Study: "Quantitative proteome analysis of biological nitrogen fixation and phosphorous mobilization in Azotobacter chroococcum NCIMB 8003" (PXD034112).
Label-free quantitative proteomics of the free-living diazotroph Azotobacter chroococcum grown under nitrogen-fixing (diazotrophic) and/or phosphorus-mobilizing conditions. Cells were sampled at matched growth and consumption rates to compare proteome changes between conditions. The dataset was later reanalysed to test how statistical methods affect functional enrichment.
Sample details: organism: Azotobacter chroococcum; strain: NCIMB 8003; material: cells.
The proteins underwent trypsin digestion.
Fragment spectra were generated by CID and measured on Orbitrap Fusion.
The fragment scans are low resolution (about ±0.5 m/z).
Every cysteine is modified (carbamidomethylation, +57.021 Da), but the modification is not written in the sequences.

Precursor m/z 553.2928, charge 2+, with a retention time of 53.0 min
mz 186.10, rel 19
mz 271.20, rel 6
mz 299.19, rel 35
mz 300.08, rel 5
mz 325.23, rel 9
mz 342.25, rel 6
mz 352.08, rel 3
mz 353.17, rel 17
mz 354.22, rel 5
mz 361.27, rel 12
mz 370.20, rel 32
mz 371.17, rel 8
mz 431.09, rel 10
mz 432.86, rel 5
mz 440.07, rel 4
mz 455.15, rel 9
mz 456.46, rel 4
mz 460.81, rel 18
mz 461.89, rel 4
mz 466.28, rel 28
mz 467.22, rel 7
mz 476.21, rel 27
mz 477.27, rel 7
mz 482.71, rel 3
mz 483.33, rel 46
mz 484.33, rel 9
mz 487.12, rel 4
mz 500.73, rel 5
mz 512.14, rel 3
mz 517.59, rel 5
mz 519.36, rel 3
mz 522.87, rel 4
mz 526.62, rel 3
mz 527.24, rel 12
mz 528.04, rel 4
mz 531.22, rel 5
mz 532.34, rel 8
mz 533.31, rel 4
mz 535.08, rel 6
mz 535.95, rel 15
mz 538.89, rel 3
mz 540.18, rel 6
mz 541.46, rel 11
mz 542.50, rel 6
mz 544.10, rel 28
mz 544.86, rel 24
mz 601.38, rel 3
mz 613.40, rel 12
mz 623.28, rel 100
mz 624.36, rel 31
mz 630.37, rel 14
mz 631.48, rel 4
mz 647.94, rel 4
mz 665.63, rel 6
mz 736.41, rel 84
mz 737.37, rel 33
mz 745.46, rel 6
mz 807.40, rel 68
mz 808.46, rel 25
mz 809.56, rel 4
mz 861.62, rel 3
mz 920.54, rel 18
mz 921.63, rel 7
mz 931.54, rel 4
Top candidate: ANLALFDGER - near certain
Formula: C48H76N14O16; Calculated mass: 1104.5564 Da; Error: +13.3 ppm; Matched intensity: 77%; Bond coverage: 7 of 9; Measured neutral mass: 1104.571 Da
Fragment assignments:
* 186.10 = b2
* 271.20 = a3
* 299.19 = b3
* 342.25 = a4
* 353.17 = b4-NH3
* 354.22 = b4-NH3 13C
* 361.27 = y3
* 370.20 = b4
* 371.17 = b4 13C
* 460.81 = y8^2+
* 466.28 = b5-NH3
* 467.22 = b5-NH3 13C
* 476.21 = y4
* 477.27 = y4 13C
* 483.33 = b5
* 484.33 = b5 13C
* 544.10 = precursor-H2O^2+
* 613.40 = b6-NH3
* 623.28 = y5
* 624.36 = y5 13C
* 630.37 = b6
* 631.48 = b6 13C
* 736.41 = y6
* 737.37 = y6 13C
* 745.46 = b7
* 807.40 = y7
* 808.46 = y7 13C
* 920.54 = y8
* 921.63 = y8 13C
* 931.54 = b9